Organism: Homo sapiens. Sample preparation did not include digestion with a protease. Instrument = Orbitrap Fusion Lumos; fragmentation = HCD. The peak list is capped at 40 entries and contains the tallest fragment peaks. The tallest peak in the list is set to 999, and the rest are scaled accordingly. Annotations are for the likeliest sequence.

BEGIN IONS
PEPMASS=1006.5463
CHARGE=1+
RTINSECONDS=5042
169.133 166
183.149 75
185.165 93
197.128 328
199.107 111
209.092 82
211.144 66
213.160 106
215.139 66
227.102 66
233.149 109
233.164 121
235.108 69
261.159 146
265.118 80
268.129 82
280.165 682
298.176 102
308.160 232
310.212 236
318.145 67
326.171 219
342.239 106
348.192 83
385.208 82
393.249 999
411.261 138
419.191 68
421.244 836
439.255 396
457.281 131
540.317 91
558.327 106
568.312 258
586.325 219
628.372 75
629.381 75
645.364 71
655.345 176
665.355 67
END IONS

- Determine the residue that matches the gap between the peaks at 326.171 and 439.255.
  The distance between the peaks is 113.084, which fits the residue mass of leucine or isoleucine (L/I), 113.084.

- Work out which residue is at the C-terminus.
  L/I = leucine or isoleucine.

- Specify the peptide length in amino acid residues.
  Number of residues: 9.

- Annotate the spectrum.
  233.15 is y2, 227.10 is b2, 326.17 is b3, 439.26 is b4, 586.33 is b5, 215.14 is y2-H2O, 421.24 is b4-H2O, 568.31 is b5-H2O, 655.35 is b6-H2O, 199.11 is a2, 298.18 is a3, 411.26 is a4, 558.33 is a5, 310.21 is internal PVL, 348.19 is internal LFS, 457.28 is internal PVLF, 645.36 is internal PVLFST

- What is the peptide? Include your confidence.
  EPVLFSTTI
Match probability: 99%

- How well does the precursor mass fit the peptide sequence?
  The theoretical m/z is 1006.5455, which gives an error of +0.8 ppm.

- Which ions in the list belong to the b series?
  b2, b3, b4 and b5.

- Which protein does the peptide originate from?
  Phosphatidylcholine translocator ABCB4 (ABCB4, P21439), residues 478 to 486 (shared; other genes: 1).

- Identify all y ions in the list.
  y2.